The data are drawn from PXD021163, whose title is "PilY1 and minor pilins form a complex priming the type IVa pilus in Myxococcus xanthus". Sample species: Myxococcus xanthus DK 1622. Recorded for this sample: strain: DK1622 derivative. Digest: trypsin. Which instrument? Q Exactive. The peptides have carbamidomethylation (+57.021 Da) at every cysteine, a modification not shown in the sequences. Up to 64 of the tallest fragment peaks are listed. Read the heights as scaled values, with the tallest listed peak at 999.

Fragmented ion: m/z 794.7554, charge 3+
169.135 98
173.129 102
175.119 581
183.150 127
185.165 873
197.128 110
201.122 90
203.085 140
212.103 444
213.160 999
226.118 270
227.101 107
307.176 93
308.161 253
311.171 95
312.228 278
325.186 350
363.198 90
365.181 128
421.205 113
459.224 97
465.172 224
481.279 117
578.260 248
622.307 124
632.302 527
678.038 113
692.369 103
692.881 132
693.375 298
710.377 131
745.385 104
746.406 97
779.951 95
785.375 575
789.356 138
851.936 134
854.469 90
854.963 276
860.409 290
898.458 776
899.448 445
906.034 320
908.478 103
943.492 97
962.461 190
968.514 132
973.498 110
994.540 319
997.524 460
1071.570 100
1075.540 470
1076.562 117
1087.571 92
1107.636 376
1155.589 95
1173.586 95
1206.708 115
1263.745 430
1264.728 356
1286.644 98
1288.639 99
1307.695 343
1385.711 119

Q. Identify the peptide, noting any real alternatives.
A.
1. VIVWPDHDIPNVVLYNWFR (99%)

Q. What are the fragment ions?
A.
175.119: y1
185.165: a2
212.103: int(PN)
213.160: b2
311.171: int(PNV)
312.228: b3
325.186: int(IPN)
465.172: int(PDHD)
578.260: int(PDHDI)
622.307: y4
692.369: b6-H2O
693.375: b12++
710.377: b6
785.375: y5
898.458: y6
962.461: b8
997.524: y7
1075.540: b9
1076.562: y17-H2O++
1286.644: b11
1307.695: y10
1385.711: b12

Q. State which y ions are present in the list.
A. y1, y4, y5, y6, y7 and y10.